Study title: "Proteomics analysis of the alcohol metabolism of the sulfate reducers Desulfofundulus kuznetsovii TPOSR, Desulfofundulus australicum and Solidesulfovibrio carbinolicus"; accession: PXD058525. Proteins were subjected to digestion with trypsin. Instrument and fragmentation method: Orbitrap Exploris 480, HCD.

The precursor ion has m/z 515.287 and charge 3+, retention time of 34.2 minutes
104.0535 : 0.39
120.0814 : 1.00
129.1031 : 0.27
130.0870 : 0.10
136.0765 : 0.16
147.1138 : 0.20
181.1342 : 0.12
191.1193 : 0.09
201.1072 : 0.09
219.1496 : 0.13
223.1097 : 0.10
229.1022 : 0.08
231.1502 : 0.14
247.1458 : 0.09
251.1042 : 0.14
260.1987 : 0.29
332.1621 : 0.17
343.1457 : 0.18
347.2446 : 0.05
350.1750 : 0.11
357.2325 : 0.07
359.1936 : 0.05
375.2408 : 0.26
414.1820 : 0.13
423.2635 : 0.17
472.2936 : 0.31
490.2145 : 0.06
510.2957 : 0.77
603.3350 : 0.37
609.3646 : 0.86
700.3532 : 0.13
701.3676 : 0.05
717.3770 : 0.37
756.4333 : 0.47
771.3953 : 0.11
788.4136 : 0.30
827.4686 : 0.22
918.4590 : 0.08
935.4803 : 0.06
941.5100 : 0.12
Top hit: KVFPMNAFVSYLK [almost certain, 99%]
PTMs: none
Calculated mass: 1542.8269 Da
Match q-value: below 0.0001
Neutral mass: 1542.839 Da
Order not fixed by the main ion series: K1-F3
Annotation:
* 147.11 = y1 +K
* 260.20 = y2 +L
* 423.26 = y3 +Y
* 510.30 = y4 +S
* 609.36 = y5 +V
* 756.43 = y6 +F
* 827.47 = y7 +A
* 941.51 = y8 +N
* 375.24 = b3 +KVF
* 472.29 = b4 +P
* 603.34 = b5 +M
* 717.38 = b6 +N
* 359.19 = b6++
* 788.41 = b7 +A
* 935.48 = b8 +F
* 129.10 = y1-H2O
* 130.09 = y1-NH3
* 357.23 = b3-H2O
* 700.35 = b6-NH3
* 771.40 = b7-NH3
* 918.46 = b8-NH3
* 347.24 = a3
* 201.11 = PM-CO internal
* 219.15 = VF-CO internal
* 223.11 = SY-CO internal
* 229.10 = PM internal
* 247.15 = VF internal
* 251.10 = SY internal
* 332.16 = VSY-H2O internal
* 343.15 = PMN internal
* 350.18 = VSY internal
* 414.18 = PMNA internal
* 490.21 = FPMN internal
* 104.05 = M immonium
* 120.08 = F immonium
* 136.08 = Y immonium